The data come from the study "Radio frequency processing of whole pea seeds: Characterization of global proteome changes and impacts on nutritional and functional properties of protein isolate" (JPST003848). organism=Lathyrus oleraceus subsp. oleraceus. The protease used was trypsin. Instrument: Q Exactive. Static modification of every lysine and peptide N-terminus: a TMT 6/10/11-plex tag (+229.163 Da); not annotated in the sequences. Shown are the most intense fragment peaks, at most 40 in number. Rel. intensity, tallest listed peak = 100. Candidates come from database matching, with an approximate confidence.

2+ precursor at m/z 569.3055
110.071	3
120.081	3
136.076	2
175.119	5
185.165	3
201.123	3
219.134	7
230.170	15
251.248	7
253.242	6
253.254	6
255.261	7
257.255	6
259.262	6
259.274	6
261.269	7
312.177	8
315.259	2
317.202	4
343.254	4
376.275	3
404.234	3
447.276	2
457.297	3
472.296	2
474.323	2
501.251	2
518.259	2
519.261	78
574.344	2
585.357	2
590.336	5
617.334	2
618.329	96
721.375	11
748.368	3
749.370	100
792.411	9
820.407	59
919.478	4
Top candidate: SSDVMAVLS
Conf.: very high
Close rivals: none
Calculated monoisotopic mass: 1136.5950 Da
Mass error: +1.3 ppm
Bond coverage: 7 of 8
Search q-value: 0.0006
Protein: 20 kDa chaperonin, chloroplastic (KIW84_013778, A0A9D5GY82)
Position in protein: 246-254
Protein's organism: Pisum sativum
Stretches of unproven order: L8-S9
Annotation:
110.071	3 <n/a>
120.081	3 <n/a>
136.076	2 <n/a>
175.119	5 <n/a>
185.165	3 <n/a>
201.123	3 <y2-H2O>
219.134	7 <y2>
230.170	15 <whole tag>
251.248	7 <n/a>
253.242	6 <n/a>
253.254	6 <n/a>
255.261	7 <n/a>
257.255	6 <n/a>
259.262	6 <n/a>
259.274	6 <n/a>
261.269	7 <n/a>
312.177	8 <n/a>
315.259	2 <n/a>
317.202	4 <b1>
343.254	4 <n/a>
376.275	3 <n/a>
404.234	3 <b2>
447.276	2 <n/a>
457.297	3 <n/a>
472.296	2 <n/a>
474.323	2 <n/a>
501.251	2 <b3-H2O>
518.259	2 <n/a>
519.261	78 <b3>
574.344	2 <n/a>
585.357	2 <n/a>
590.336	5 <a4>
617.334	2 <n/a>
618.329	96 <b4>
721.375	11 <a5>
748.368	3 <n/a>
749.370	100 <b5>
792.411	9 <a6>
820.407	59 <b6>
919.478	4 <b7>